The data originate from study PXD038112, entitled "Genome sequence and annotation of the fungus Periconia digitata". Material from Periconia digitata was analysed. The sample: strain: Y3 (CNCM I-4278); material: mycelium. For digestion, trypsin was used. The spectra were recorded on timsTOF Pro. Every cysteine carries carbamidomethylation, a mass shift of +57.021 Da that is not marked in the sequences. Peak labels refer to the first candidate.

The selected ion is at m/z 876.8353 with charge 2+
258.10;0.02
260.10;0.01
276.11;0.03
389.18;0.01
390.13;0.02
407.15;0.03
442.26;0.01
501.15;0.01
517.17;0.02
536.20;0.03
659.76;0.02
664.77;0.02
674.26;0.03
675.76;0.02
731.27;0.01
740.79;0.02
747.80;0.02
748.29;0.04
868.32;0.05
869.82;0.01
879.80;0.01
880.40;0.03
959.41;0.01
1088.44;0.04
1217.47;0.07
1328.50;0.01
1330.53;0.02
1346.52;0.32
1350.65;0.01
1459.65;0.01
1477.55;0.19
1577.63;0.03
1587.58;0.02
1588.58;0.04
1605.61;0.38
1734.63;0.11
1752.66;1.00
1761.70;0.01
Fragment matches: y3 +MQE 407.15, y4 +E 536.20, b4 442.26, b9 959.41, b10 +E 1088.44, b11 +E 1217.47, b12 +E 1346.52, b13 +M 1477.55, b14 +Q 1605.61, y2-H2O 258.10, y3-NH3 390.13, b12-H2O 1328.50, b12-H2O++ 664.77, b14-H2O 1587.58, b14-NH3 1588.58, precursor-NH3++ 868.32, precursor 1752.66
First choice: KALEGDDDDEEEMQE (prob. 99%)
Modified residues: none; Precursor mass error: -6.8 ppm; Intensity explained: 83%; Bonds covered: 7 of 14; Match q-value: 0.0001; Precursor neutral mass: 1751.656 Da; Residues the ladder does not order: K1-E4, G5-D9